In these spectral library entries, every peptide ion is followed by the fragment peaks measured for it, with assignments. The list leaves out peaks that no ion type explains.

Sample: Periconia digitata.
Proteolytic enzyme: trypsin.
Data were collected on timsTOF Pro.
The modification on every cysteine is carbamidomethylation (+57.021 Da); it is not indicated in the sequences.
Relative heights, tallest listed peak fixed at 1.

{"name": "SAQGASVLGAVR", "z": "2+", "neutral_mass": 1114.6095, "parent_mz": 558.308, "mass_to_charge": [287.1340,327.1240,344.1560,402.2410,498.2980,505.7860,515.3260,549.3100,614.3940,701.4230,772.4630,812.4490,829.4860,939.5280,940.5180,957.5410], "h": [0.02,0.03,0.05,0.17,0.03,0.02,0.30,0.04,0.09,0.61,0.25,0.02,1.00,0.28,0.12,0.20], "label": ["b3","b4-NH3","b4","y4","y5-NH3","y11-H2O^2+","y5","p-H2O^2+","y6","y7","y8","y9-NH3","y9","y10-H2O","y10-NH3","y10"]}
Posterior probability: 99%

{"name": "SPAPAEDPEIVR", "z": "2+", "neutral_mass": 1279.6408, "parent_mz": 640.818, "mass_to_charge": [553.2520,597.3020,613.3620,728.3910,839.4300,857.4280,928.4690,1025.5210,1096.5580], "h": [0.02,0.07,0.28,0.07,0.07,0.08,0.23,1.00,0.42], "label": ["b6","y11^2+","y5","y6","y7-H2O","y7","y8","y9","y10"]}
Posterior probability: 99%

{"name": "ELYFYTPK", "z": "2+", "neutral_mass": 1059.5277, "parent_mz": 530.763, "mass_to_charge": [226.1520,244.1640,327.1950,345.2100,388.1770,409.7040,490.2630,508.2700,535.2550,637.3240,655.3450,801.3900,818.4000,931.4770], "h": [0.03,0.12,0.03,0.07,0.07,0.05,0.12,0.29,0.02,0.09,0.70,0.03,1.00,0.05], "label": ["y2-H2O","y2","y3-H2O","y3","b3-H2O","y6^2+","y4-H2O","y4","b4-H2O","y5-H2O","y5","y6-NH3","y6","y7"]}
Posterior probability: 99%